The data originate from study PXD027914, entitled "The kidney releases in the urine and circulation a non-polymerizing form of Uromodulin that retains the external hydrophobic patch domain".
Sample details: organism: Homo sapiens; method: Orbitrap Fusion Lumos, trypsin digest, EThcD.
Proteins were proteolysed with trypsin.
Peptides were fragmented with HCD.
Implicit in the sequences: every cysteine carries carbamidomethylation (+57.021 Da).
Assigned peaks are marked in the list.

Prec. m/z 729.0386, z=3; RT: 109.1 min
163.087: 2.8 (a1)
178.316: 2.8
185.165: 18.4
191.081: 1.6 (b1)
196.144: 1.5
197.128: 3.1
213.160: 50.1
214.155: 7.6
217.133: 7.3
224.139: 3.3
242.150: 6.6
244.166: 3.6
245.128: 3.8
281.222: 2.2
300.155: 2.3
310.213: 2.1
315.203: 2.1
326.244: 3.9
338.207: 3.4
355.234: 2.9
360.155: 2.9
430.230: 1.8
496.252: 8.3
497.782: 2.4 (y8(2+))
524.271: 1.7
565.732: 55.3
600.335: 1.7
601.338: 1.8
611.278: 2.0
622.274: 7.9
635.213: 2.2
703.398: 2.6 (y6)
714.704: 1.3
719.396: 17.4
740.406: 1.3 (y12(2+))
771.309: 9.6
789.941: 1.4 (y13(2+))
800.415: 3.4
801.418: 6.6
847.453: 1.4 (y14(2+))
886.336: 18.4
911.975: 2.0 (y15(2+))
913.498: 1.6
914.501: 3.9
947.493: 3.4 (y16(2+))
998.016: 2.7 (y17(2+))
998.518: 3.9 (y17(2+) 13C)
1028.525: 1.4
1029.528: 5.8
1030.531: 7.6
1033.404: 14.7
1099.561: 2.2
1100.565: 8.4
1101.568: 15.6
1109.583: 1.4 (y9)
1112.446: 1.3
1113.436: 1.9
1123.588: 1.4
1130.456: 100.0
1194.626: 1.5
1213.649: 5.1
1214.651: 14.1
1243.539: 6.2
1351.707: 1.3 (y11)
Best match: [Carbamyl]-FTAEDVKEIDYKDLNTLK, possible
Neutral mass: 2184.094 Da